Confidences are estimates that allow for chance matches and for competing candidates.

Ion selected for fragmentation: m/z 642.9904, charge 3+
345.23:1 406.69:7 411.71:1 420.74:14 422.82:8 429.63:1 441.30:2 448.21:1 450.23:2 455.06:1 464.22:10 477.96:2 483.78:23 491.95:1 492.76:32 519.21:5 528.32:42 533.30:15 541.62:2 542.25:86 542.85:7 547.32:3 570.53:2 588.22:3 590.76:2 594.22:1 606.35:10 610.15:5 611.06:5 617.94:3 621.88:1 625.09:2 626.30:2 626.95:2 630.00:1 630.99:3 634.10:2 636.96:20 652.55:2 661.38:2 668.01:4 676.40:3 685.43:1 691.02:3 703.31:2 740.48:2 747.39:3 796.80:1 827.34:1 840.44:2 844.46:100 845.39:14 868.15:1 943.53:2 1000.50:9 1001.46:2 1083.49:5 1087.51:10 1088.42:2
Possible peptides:
* [TMT6plex]-DSSSPHSGVPAEVLC[Carbamidomethyl]R: 0.99
Modified residues: a TMT 6/10/11-plex tag on the N-terminus and carbamidomethylation on C15
Formula: C77[13C]4H132N23[15N]O28S
Calculated mass: 1925.9468 Da
Precursor mass error: +1.3 ppm
Matched intensity: 84%
Bond coverage: 12 of 15
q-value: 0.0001
From protein: DNA-directed RNA polymerase III subunit RPC5 (POLR3E, Q9NVU0)
Location: 336-351
Protein's organism: Homo sapiens
Neutral mass: 1925.949 Da
Order taken from the database: L14-R16
Explained peaks:
844.46,y(7)
542.25,b(9)^2
528.32,y(15)^3
492.76,b(8)^2
483.78,b(8)-H2O^2
636.96,parent-H2O^3
533.30,b(9)-H2O^2
420.74,b(6)^2
845.39,y(7) 13C
1087.51,y(10)
606.35,b(4)
1000.50,y(9)
422.82,y(7)^2
519.21,b(3)
1083.49,b(9)
547.32,y(4)
588.22,b(4)-H2O
691.02,b(12)^2
747.39,y(6)
676.40,y(5)
1088.42,y(10) 13C
943.53,y(8)
840.44,b(6)
703.31,b(5)
740.48,b(13)^2
1001.46,y(9) 13C

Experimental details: Origin (species): Homo sapiens. Experimental condition: run type: fraction series; strain: Jurkat; material: cells; health: T-cell acute lymphoblastic leukemia cell line; time: 4 hours; tmt channels: vehicle (DMSO) x3, ALV1 1 µM, ALV2 1 µM; fraction: 3. The digesting enzyme was trypsin. MS/MS on Orbitrap Fusion Lumos, fragmentation by CID. Fragments were measured at unit resolution, so match them within 0.5 m/z.